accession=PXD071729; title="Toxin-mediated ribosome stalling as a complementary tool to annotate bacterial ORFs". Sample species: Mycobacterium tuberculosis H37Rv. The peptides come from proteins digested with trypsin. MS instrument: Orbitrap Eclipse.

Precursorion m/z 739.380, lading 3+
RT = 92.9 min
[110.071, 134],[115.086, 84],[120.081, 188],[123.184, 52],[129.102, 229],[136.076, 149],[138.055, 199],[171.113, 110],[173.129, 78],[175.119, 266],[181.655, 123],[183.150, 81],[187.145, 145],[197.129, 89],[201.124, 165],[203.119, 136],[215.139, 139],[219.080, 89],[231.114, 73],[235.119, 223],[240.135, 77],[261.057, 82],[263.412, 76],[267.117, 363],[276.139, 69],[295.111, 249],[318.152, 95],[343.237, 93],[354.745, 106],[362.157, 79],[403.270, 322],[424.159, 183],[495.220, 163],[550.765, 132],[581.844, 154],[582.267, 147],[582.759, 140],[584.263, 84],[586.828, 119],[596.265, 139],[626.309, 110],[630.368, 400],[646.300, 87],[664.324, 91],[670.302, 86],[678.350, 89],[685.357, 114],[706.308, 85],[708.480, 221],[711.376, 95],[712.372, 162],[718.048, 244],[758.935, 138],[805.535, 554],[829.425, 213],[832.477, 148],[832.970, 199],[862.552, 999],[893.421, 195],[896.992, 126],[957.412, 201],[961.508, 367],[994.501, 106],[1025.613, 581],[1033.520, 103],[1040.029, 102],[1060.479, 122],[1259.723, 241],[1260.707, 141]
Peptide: M[Oxidation]FEEFKEPHYGPPPLLLR [almost certain, 99%]
Elemental formula: C105H154N24O27S; Explained intensity: 57%; From protein: 3-hydroxybutyryl-CoA dehydrogenase (fadB2, P9WNP7); Location: 251-268; Precursor neutral mass: 2215.118 Da; Order not fixed by the main ion series: M1-F2, K6-E7, P13-L17
Peak labels: H immonium = 110.071, F immonium = 120.081, Y immonium = 136.076, y_1+ = 175.119, b_2-CH4SO+ = 231.114, internal-PH = 235.119, a_2+ = 267.117, b_2+ = 295.111, y_6++ = 354.745, y_7++ = 403.270, b_3+ = 424.159, y_10++ = 581.844, b_9++ = 596.265, y_11++ = 630.368, b_11++ = 706.308, y_6+ = 708.480, precursor-CH4SO+++ = 718.048, y_13++ = 758.935, y_7+ = 805.535, y_14++ = 832.477, y_8+ = 862.552, y_15++ = 896.992, b_7+ = 957.412, y_16++ = 961.508, y_9+ = 1025.613, y_11+ = 1259.723